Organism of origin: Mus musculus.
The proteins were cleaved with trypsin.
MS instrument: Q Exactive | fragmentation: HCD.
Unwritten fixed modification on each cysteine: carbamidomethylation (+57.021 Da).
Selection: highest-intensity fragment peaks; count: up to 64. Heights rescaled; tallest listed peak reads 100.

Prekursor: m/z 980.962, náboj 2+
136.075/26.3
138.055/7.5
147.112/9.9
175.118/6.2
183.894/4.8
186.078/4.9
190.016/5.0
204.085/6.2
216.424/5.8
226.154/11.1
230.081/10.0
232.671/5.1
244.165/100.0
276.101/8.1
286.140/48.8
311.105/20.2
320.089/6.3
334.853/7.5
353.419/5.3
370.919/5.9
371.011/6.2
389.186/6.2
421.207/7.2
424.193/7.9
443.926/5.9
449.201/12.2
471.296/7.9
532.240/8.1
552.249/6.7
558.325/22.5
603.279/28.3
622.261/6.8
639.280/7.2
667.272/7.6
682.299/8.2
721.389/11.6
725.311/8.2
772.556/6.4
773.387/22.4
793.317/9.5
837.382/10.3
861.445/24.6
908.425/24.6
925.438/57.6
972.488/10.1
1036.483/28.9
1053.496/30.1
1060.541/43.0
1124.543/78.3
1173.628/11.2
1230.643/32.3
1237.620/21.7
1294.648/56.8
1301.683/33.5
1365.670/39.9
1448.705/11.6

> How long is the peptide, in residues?
Length: 18 residues.

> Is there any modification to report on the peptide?
Yes, list oxidation on M5 and oxidation on M12.

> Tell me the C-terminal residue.
Lysine, written K.

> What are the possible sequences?
GDLYM[+15.9949]AGLAQGM[+15.9949]YSNLPK
Certainty: secure

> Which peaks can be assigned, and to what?
136.075 imm Y
147.112 y1
226.154 y2-H2O
244.165 y2
276.101 internal M[+15.9949]AG
286.140 b3
311.105 internal YM[+15.9949]
389.186 internal M[+15.9949]AGL
421.207 a4
424.193 internal LYM[+15.9949]
449.201 b4
471.296 y4
532.240 b5-CH4SO
558.325 y5
603.279 b6-CH4SO
639.280 a6
667.272 b6
721.389 y6
773.387 b8-CH4SO
837.382 b8
861.445 y8-CH4SO
908.425 b9
925.438 y8
1036.483 b10
1053.496 y9
1060.541 y10-CH4SO
1124.543 y10
1173.628 y11-CH4SO
1230.643 y12-CH4SO
1237.620 y11
1294.648 y12
1301.683 y13-CH4SO
1365.670 y13